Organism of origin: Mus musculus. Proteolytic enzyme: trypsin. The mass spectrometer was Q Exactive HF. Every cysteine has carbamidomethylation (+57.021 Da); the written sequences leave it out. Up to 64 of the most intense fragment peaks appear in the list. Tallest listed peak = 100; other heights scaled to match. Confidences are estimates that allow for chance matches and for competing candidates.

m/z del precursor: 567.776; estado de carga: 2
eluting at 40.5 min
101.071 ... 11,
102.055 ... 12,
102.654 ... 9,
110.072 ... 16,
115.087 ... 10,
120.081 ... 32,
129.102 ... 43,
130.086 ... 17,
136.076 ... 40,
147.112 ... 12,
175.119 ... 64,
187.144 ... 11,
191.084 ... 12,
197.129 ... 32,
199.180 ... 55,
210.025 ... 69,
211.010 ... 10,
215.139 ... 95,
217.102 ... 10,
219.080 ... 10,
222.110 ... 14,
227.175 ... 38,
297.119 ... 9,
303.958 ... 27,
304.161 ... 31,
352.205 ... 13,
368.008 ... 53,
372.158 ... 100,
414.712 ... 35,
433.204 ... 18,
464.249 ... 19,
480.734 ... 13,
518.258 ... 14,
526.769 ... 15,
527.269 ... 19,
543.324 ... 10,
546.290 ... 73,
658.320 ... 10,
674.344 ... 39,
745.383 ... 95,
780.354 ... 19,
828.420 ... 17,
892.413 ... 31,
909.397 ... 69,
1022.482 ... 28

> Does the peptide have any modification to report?
Yes, the peptide is modified: oxidation on M3.

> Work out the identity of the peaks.
y1 175.119, y2 304.161, y3 433.204, y4 546.290, y5 674.344, y6 745.383, y7 892.413, y7-CH4SO 828.420, b3-H2O 372.158, a1 102.055, a2 215.139, M(ox)A-CO internal 191.084, M(ox)A internal 219.080, Imm-Q 101.071

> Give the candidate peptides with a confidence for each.
EIM(ox)AQLEER
Probability: 0.99

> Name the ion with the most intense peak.
The ion b3-H2O gives the peak at m/z 372.158; it corresponds to the first 3 residues (EIM), charge 1+ after loss of water.

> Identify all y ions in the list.
y1, y2, y3, y4, y5, y6 and y7.